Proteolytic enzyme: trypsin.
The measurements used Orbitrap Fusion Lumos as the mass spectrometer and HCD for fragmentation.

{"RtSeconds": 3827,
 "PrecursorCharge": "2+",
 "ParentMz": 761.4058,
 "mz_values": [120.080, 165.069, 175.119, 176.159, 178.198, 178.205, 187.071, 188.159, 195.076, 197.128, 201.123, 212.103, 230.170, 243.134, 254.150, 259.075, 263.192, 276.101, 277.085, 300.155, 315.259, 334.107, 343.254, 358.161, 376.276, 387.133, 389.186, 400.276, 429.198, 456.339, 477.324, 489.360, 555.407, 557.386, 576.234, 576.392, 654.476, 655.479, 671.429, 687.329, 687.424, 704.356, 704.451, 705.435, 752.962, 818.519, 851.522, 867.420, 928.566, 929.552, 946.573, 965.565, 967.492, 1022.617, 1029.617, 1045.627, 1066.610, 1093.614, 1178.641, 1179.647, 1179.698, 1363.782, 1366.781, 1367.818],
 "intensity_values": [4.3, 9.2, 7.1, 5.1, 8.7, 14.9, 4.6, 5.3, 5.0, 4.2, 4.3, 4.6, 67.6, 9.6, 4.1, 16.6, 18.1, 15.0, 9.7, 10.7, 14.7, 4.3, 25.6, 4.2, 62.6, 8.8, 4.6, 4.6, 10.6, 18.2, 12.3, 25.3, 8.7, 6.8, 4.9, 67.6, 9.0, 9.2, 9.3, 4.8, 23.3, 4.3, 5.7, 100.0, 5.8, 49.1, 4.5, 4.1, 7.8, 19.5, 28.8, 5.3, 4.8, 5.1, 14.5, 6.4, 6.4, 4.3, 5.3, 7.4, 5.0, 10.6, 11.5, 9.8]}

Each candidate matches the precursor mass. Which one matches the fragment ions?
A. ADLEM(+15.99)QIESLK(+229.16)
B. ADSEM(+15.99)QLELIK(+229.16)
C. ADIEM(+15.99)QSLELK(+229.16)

Which one? A, ADLEM(+15.99)QIESLK(+229.16).

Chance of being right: 99%
Peak assignments: 187.071 is b(2), 201.123 is int. SL, 230.170 is whole tag, 243.134 is int. LE, 259.075 is int. EM(+15.99)-18, 276.101 is int. M(+15.99)Q, 277.085 is int. EM(+15.99), 300.155 is b(3), 358.161 is int. DLE, 376.276 is y(1), 389.186 is int. M(+15.99)QI, 429.198 is b(4), 489.360 is y(2), 576.234 is b(5), 576.392 is y(3), 687.424 is y(4)-18, 705.435 is y(4), 818.519 is y(5), 928.566 is y(6)-18, 929.552 is y(6)-17, 946.573 is y(6), 1029.617 is y(7)-64, 1093.614 is y(7)